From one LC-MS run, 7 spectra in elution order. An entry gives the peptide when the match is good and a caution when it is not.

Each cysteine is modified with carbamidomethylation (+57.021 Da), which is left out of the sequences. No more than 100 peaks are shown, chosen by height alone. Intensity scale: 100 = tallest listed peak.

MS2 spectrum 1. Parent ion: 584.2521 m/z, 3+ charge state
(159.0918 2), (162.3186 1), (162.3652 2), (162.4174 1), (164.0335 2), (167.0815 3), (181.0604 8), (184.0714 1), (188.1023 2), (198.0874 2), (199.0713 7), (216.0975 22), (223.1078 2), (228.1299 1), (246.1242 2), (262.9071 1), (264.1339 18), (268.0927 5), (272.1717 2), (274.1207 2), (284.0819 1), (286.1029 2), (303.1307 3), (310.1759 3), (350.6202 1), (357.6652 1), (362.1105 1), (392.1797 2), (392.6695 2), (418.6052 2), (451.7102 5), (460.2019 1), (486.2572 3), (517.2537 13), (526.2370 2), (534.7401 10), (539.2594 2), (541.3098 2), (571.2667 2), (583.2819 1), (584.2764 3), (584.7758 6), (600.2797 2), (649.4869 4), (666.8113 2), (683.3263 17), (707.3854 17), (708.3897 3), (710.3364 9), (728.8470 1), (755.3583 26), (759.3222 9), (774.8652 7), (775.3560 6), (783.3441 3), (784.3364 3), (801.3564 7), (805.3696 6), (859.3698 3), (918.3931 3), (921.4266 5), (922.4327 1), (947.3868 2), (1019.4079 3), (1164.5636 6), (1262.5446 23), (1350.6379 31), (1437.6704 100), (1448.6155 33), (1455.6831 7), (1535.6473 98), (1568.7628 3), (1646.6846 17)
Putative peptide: SQSWSRPS[+79.9663]PSSSSYK
Estimated confidence: 98%
Precursor neutral mass: 1749.734 Da
Order not shown by the fragments: S1-Q2, S5-R6, P7-S8, P9-S10, Y14-K15
Explained peaks: y2 at 310.1759, y5 at 571.2667, y7 at 755.3583, y9 at 1019.4079, y11 at 1262.5446, y12 at 1448.6155, y13 at 1535.6473, b2 at 216.0975, b3 at 303.1307, y9-H3PO4 at 921.4266, y10-H3PO4++ at 539.2594, y11-H3PO4 at 1164.5636, y12-H3PO4 at 1350.6379, y13-H3PO4 at 1437.6704, y13-H2O++ at 759.3222, y14-NH3 at 1646.6846, b2-H2O at 198.0874, b2-NH3 at 199.0713, b3-NH3 at 286.1029, b6-H2O++ at 357.6652, a2 at 188.1023, internal-SW-CO at 246.1242, internal-SW at 274.1207, internal-PS[+79.9663]P at 362.1105, internal-SWSR at 517.2537, Imm-W at 159.0918, y9-H3PO4 isotope at 922.4327

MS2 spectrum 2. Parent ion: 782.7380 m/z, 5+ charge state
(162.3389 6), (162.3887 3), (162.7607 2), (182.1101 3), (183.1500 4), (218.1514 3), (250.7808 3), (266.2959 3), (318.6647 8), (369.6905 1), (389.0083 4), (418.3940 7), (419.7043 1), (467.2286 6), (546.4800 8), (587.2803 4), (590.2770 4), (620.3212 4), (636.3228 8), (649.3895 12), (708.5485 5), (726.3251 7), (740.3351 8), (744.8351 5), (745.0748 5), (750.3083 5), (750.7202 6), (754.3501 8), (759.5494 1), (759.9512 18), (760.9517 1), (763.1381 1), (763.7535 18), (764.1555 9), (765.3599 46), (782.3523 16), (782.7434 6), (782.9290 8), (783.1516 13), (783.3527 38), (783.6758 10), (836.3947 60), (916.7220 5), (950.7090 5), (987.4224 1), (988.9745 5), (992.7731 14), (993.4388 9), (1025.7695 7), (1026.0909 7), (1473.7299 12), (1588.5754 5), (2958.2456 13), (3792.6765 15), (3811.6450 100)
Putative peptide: DRVQHEAPLSS[+79.9663]KEHDDGTNFDYDHDAFLGEGEAK
Estimated confidence: 45%
Other contenders: DRVQHEAPLS[+79.9663]SKEHDDGTNFDYDHDAFLGEGEAK, probability 40%; DRVQHEAPLSSKEHDDGT[+79.9663]NFDYDHDAFLGEGEAK, probability 5%
Too few site-determining ions to place the modification firmly.
Precursor neutral mass: 3908.654 Da
Explained peaks, assuming the first: y2 at 218.1514, y6 at 590.2770, y11++ at 587.2803, y13++ at 726.3251, y18++ at 993.4388, b5 at 636.3228, b5++ at 318.6647, b6 at 765.3599, b7 at 836.3947, b8++ at 467.2286, parent-H3PO4^5 at 763.1381, parent^5 at 782.7434

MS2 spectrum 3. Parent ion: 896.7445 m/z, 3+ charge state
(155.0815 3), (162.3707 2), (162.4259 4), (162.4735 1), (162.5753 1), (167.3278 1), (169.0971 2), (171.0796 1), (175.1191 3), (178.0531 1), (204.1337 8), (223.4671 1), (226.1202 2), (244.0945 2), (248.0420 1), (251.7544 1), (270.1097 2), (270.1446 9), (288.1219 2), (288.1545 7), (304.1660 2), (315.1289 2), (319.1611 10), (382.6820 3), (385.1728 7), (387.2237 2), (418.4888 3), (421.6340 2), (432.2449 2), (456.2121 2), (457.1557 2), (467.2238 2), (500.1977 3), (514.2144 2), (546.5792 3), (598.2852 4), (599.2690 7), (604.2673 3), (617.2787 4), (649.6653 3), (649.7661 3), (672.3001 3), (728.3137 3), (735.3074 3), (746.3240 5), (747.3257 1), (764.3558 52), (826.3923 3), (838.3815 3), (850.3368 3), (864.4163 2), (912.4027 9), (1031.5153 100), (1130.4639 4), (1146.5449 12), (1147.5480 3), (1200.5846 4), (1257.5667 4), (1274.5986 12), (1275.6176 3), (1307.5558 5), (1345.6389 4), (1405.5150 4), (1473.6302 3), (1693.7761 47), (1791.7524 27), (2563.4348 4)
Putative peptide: ETSEAVEPATDAAAAQDPGLPAEYER
Estimated confidence: 90%
Precursor neutral mass: 2687.212 Da
Order not shown by the fragments: E1-V6, P8-A14, P18-L20, P21-E23
Explained peaks: y1 at 175.1191, y2 at 304.1660, y3 at 467.2238, y6 at 764.3558, y6++ at 382.6820, y9 at 1031.5153, y10 at 1146.5449, y11 at 1274.5986, y12 at 1345.6389, b6 at 617.2787, b7 at 746.3240, y11-NH3 at 1257.5667, b5-H2O at 500.1977, b6-H2O at 599.2690, b7-H2O at 728.3137, internal-PG at 155.0815, internal-PA at 169.0971, internal-QD at 244.0945, internal-DPG at 270.1097, internal-PAT at 270.1446, internal-AQD at 315.1289, internal-PATD at 385.1728, internal-PATDA at 456.2121, b7 isotope at 747.3257, y10 isotope at 1147.5480

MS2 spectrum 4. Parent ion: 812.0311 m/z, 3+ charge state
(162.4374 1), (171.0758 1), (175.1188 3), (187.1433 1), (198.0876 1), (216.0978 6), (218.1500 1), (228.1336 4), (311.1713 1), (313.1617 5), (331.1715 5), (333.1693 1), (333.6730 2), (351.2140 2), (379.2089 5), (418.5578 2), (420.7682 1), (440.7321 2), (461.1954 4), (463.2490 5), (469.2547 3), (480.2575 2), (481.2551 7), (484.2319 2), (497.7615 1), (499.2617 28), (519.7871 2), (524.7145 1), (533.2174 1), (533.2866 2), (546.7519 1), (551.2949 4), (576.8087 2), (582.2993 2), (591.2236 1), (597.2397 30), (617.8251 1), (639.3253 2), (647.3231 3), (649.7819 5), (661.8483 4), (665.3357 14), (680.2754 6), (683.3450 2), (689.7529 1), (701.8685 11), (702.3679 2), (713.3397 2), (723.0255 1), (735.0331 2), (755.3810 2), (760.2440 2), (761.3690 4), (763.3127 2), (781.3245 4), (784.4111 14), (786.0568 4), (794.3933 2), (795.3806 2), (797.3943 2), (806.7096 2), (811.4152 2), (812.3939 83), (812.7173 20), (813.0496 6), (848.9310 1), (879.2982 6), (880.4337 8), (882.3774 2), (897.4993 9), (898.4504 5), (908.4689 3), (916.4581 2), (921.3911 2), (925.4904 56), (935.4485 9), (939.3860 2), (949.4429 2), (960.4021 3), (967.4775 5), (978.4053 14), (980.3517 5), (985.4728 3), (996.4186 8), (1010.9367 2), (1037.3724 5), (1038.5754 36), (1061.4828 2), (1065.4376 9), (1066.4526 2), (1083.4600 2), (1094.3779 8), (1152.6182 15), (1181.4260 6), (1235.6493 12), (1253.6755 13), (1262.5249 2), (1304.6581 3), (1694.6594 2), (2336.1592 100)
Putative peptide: VAAHTANFLLNTSGGTTT[+79.9663]PASS[+79.9663]R
Estimated confidence: 55%
Other contenders: VAAHTANFLLNTSGGTTT[+79.9663]PAS[+79.9663]SR, probability 45%
Too few site-determining ions to place the modification firmly.
Precursor neutral mass: 2433.071 Da
Explained peaks, assuming the first: y1 at 175.1188, y5 at 597.2397, y7 at 879.2982, y8 at 980.3517, y9 at 1037.3724, y11 at 1181.4260, y11++ at 591.2236, b4 at 379.2089, b5 at 480.2575, b6 at 551.2949, b7 at 665.3357, b7++ at 333.1693, b9 at 925.4904, b9++ at 463.2490, b10 at 1038.5754, b10++ at 519.7871, b11 at 1152.6182, b11++ at 576.8087, b12 at 1253.6755, y3-H3PO4 at 331.1715, y5-H3PO4 at 499.2617, y6-H3PO4 at 680.2754, y6-H2O at 760.2440, y7-H3PO4 at 781.3245, y8-H3PO4 at 882.3774, y9-H3PO4 at 939.3860, y10-H3PO4 at 996.4186, y11-H3PO4 at 1083.4600, y13-H2O++ at 689.7529, b6-H2O at 533.2866, b7-H2O at 647.3231, b8-H2O at 794.3933, b8-NH3 at 795.3806, b9-NH3 at 908.4689, b12-H2O at 1235.6493, b13-H2O++ at 661.8483, a4 at 351.2140, a9 at 897.4993, internal-NT-H2O at 198.0876, internal-NT at 216.0978, internal-LN at 228.1336

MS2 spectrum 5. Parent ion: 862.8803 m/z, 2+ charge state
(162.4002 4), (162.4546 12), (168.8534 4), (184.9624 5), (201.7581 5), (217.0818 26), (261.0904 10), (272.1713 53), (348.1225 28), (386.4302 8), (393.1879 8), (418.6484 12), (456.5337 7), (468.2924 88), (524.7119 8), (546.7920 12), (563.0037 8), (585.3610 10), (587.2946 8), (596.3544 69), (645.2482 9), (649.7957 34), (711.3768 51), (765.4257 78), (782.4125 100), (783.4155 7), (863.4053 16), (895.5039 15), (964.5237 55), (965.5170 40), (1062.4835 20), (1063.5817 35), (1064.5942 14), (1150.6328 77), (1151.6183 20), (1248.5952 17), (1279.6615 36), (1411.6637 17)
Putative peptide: TDMESVS[+79.9663]LADGAPVPR
Estimated confidence: 99%
Precursor neutral mass: 1723.746 Da
Order not shown by the fragments: T1-D2, S5-S7, G11-A12, P13-V14, P15-R16
Explained peaks: y2 at 272.1713, y4 at 468.2924, y6 at 596.3544, y7 at 711.3768, y8 at 782.4125, y9 at 895.5039, y12 at 1248.5952, b2 at 217.0818, b3 at 348.1225, y10-H3PO4 at 964.5237, y11-H3PO4 at 1063.5817, y13-H3PO4 at 1279.6615, b6-H2O at 645.2482, internal-ME at 261.0904, y8 isotope at 783.4155, y11-H3PO4 isotope at 1064.5942

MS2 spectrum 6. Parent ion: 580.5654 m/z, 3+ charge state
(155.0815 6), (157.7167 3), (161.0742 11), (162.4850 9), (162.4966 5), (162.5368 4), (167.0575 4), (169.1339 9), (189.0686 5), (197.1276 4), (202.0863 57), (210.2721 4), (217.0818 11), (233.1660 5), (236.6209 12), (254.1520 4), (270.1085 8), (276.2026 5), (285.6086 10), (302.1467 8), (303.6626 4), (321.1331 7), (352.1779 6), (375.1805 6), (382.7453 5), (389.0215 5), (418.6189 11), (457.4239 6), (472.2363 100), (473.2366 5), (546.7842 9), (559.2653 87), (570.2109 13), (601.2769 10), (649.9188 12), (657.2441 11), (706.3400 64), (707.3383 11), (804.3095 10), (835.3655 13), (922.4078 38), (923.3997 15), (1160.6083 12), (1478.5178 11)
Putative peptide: GMYDGPVSEFSPMS[+79.9663]R
Estimated confidence: 99%
Precursor neutral mass: 1738.674 Da
Order not shown by the fragments: G1-M2, Y3-E9, P12-R15
Explained peaks: y4 at 570.2109, y4++ at 285.6086, y5 at 657.2441, y6 at 804.3095, b2 at 189.0686, y3-H3PO4 at 375.1805, y4-H3PO4 at 472.2363, y4-H3PO4++ at 236.6209, y5-H3PO4 at 559.2653, y6-H3PO4 at 706.3400, y7-H3PO4 at 835.3655, y8-H3PO4 at 922.4078, a2 at 161.0742, internal-GP at 155.0815, internal-PV-CO at 169.1339, internal-PV at 197.1276, internal-SE at 217.0818, internal-GPV at 254.1520, internal-DGP at 270.1085, y4-H3PO4 isotope at 473.2366, y6-H3PO4 isotope at 707.3383

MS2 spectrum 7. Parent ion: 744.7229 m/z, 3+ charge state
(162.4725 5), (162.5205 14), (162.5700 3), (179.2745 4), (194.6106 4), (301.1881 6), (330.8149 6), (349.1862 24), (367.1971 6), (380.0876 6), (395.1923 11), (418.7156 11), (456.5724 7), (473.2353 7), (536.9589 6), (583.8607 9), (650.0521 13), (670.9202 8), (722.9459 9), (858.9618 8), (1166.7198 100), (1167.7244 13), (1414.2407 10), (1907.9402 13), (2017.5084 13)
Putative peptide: [-17.0265]-QTS[+79.9663]ITTGSNIPIITELAKPGK
Estimated confidence: 30%
Other contenders: [-17.0265]-QT[+79.9663]SITTGSNIPIITELAKPGK, probability 15%; [-17.0265]-QTSITTGS[+79.9663]NIPIITELAKPGK, probability 10%
Too few site-determining ions to place the modification firmly.
Precursor neutral mass: 2231.147 Da
Explained peaks, assuming the first: y3 at 301.1881, y11 at 1166.7198, y11++ at 583.8607, b3 at 380.0876, b4-H3PO4 at 395.1923, y11 isotope at 1167.7244

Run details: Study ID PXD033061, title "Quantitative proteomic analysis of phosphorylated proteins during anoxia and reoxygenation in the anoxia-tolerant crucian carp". Derived from Carassius carassius. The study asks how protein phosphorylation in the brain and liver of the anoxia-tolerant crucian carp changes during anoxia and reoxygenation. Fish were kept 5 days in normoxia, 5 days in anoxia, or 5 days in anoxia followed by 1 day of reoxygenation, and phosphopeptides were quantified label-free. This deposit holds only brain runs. Recorded for this sample: material: brain; extract: phosphopeptides (TiO2 enrichment). The protein sample was treated with trypsin for digestion. Mass spectrometer: Q Exactive.